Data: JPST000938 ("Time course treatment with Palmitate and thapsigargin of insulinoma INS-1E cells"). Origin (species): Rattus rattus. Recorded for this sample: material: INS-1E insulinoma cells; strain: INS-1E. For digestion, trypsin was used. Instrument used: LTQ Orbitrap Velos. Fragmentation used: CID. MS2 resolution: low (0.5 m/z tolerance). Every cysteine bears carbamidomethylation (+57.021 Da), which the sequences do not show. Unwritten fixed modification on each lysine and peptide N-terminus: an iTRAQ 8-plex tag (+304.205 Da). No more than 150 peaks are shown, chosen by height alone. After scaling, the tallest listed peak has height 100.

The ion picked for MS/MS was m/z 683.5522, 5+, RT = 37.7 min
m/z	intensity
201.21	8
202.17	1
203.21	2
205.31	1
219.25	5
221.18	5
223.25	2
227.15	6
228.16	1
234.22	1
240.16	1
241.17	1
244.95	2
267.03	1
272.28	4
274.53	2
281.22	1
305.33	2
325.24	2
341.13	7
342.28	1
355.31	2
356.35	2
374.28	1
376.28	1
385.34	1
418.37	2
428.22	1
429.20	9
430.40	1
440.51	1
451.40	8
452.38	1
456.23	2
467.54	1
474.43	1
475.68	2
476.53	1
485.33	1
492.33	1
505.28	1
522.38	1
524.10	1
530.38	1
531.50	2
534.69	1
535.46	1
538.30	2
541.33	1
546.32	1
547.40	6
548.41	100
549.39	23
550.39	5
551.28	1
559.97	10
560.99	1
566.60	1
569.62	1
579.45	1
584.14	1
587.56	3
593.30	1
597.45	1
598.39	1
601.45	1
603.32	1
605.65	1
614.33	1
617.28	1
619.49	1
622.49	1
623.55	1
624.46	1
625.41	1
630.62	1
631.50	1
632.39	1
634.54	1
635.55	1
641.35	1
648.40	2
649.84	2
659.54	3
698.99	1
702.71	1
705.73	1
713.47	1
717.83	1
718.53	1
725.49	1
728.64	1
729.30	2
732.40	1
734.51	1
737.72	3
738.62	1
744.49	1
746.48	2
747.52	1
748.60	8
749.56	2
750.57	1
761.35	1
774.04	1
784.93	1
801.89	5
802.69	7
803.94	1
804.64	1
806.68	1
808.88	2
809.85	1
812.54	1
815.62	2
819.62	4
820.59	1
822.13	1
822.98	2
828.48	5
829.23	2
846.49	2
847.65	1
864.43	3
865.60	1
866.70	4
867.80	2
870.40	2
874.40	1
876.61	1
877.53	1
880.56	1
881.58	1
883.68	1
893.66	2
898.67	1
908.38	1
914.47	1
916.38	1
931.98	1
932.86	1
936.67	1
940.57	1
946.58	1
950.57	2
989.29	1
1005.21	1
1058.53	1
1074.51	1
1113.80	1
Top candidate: KAAAPAPEEEM(+15.99)DECEQALAAEPK - 0.99
Mods: oxidation on M11 | Elemental formula: C124[13C]21H237N36[15N]3O50S2 | Bonds covered: 6 of 22 | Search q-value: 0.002 | Order taken from the database: K1-A4, P5-A6, P7-L18, A20-E21
Ions assigned:
451.40,y1
548.41,y2
748.60,y4
819.62,y5
950.57,b4
559.97,b6^2
659.54,y3-18
866.70,b11-18^2
452.38,y1+i
549.39,y2+i
749.56,y4+i
820.59,y5+i